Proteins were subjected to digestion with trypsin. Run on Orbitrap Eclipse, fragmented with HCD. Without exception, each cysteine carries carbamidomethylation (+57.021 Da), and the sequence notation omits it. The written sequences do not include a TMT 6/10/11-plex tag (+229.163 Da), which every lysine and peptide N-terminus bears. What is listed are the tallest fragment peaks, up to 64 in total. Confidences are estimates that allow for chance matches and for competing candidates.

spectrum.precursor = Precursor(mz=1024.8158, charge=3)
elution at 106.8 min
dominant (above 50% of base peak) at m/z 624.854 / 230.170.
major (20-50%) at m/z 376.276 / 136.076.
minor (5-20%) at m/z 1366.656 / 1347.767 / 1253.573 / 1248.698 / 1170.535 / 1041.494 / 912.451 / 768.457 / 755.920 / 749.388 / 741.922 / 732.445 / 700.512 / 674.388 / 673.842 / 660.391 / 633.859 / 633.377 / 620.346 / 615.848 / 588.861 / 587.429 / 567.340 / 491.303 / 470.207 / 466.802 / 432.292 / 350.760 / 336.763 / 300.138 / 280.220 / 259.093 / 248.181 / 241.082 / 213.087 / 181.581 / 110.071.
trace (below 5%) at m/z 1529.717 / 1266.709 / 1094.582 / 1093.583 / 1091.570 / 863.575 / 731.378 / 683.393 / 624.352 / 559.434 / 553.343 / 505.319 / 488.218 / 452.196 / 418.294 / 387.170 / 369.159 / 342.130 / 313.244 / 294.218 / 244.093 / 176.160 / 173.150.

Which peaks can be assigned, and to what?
[(136.076, "immonium Y"), (230.170, "intact tag"), (241.082, "int(EE-H2O)"), (259.093, "int(EE)"), (294.218, "b1(2+)"), (350.760, "b2(2+)"), (376.276, "y1"), (432.292, "b3(2+)"), (466.802, "b4-H3PO4(2+)"), (491.303, "y2"), (559.434, "a1"), (567.340, "b6-H3PO4(2+)"), (587.429, "b1"), (620.346, "y3"), (624.854, "b7-H3PO4(2+)"), (673.842, "b7(2+)"), (674.388, "b8-H3PO4(2+)"), (700.512, "b2"), (731.378, "y4-H2O"), (749.388, "y4"), (755.920, "b9-H3PO4(2+)"), (863.575, "b3"), (912.451, "y5"), (1041.494, "y6"), (1170.535, "y7"), (1248.698, "b7-H3PO4"), (1253.573, "y8-H3PO4"), (1347.767, "b8-H3PO4"), (1366.656, "y9-H3PO4"), (1529.717, "y10-H3PO4")]

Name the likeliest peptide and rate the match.
1. KIYS(ph)SNDVYLT(ph)EEYEEDK (0.95)

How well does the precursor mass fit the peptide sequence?
Against the calculated m/z of 1024.8164, the error is -0.6 ppm.

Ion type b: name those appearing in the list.
b1, b2, b3 and b7.

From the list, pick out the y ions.
y1, y2, y3, y4, y5, y6 and y7.